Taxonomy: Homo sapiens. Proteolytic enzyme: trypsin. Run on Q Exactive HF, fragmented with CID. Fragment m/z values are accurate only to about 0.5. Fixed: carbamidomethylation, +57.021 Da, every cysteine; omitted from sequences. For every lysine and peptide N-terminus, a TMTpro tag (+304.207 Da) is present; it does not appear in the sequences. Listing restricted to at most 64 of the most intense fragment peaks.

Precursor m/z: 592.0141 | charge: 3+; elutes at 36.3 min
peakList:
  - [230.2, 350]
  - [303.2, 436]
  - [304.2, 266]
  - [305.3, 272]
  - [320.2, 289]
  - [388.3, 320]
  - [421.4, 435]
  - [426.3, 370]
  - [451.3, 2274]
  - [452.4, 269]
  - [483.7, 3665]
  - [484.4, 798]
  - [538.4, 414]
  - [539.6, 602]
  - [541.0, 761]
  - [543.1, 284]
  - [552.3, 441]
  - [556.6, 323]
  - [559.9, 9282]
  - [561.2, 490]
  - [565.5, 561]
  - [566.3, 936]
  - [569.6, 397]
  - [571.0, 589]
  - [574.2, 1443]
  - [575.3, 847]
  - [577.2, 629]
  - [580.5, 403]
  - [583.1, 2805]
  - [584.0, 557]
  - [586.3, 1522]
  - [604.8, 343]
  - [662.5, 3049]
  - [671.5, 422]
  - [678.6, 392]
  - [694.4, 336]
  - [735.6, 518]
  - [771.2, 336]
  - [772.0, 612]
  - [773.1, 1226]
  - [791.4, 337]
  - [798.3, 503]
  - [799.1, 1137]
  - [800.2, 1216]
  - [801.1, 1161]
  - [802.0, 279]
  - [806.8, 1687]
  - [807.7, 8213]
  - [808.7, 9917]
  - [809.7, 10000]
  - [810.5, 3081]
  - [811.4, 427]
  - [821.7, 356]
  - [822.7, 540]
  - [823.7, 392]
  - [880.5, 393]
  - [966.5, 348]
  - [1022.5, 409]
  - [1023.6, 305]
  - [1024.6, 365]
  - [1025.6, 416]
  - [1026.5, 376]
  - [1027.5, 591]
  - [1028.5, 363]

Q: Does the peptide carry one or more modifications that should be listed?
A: No modifications to list.

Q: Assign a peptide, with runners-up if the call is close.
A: NKDNQDK 99%

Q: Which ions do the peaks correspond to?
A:
| m/z | ion |
|---|---|
| 451.3 | y1 |
| 566.3 | y2 |
| 694.4 | y3 |
| 808.7 | y4 |
| 678.6 | y6++ |
| 966.5 | b3 |
| 483.7 | b3++ |
| 541.0 | b4++ |
| 662.5 | b6++ |
| 586.3 | prec-H2O+++ |
| 452.4 | y1 isotope |

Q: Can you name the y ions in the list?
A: y1, y2, y3, y4 and y6.

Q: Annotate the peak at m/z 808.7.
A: At m/z 808.7 the ion is y4, which denotes the last 4 residues (NQDK), charge 1+.

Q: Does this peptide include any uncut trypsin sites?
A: The peptide has 1, after K2.